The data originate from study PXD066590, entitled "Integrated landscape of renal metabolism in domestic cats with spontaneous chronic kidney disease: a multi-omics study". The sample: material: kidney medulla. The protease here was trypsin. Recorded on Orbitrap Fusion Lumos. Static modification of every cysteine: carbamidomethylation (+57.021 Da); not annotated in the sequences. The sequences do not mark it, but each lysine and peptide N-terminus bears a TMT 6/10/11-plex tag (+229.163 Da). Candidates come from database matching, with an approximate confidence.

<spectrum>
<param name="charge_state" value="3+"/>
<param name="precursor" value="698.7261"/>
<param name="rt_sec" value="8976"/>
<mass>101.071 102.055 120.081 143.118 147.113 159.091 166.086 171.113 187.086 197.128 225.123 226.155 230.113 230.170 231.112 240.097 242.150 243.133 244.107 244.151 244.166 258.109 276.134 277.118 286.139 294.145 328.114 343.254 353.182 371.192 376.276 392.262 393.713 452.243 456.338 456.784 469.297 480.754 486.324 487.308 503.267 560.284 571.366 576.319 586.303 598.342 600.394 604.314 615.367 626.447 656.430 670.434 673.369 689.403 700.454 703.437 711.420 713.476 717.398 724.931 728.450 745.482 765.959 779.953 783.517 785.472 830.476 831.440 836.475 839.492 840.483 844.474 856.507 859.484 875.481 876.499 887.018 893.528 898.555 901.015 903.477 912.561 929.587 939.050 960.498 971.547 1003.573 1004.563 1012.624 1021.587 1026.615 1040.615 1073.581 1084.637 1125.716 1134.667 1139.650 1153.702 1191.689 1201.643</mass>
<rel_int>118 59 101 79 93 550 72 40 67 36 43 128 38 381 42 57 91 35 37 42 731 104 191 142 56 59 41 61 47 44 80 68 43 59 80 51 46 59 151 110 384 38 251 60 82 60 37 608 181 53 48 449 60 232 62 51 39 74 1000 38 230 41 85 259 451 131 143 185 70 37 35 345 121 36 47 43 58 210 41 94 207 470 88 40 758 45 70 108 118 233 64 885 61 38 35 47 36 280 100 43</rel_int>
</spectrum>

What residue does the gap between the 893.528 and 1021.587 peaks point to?
Here the gap is 128.059, a match for glutamine (Q) with its residue mass of 128.059.

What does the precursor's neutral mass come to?
Multiplying (m/z − 1.00728) by 3 gives a neutral mass of 2093.156 Da.

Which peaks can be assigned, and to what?
| m/z | ion |
|---|---|
| 717.398 | b5 |
| 960.498 | b7 |
| 604.314 | b4 |
| 159.091 | imm. W |
| 503.267 | b3 |
| 230.170 | intact tag |
| 844.474 | b11^2 |
| 779.953 | b10^2 |
| 1021.587 | y6 |
| 689.403 | a5 |
| 728.450 | int IQKE |
| 893.528 | y5 |
| 903.477 | b6 |
| 276.134 | y2-H2O |
| 615.367 | int QKE |
| 277.118 | y2-NH3 |
| 101.071 | imm. Q |
| 1004.563 | y6-NH3 |
| 120.081 | imm. F |
| 1191.689 | y8 |
| 901.015 | b12^2 |
| 586.303 | b4-H2O |
| 166.086 | y1 |
| 1003.573 | y6-H2O |
| 1073.581 | b8 |
| 576.319 | a4 |
| 294.145 | y2 |
| 102.055 | imm. E |
| 656.430 | int GIQK |
| 353.182 | int ELQ-H2O |
| 875.481 | a6 |
| 1134.667 | y7 |
| 371.192 | int ELQ |
| 1201.643 | b9 |
| 876.499 | y5-NH3 |
| 600.394 | int KEL |

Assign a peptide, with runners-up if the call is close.
1. SADTLWGIQKELQF, probability 99%

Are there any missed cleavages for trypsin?
Yes; the enzyme missed 1, after K10.

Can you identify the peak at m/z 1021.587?
The m/z 1021.587 peak is y6, meaning the last 6 residues (QKELQF), charge 1+.

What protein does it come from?
L-lactate dehydrogenase (LDHA, A0ABI7YCM0), residues 348 to 361.

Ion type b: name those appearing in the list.
b3, b4, b5, b6, b7, b8, b9, b10, b11 and b12.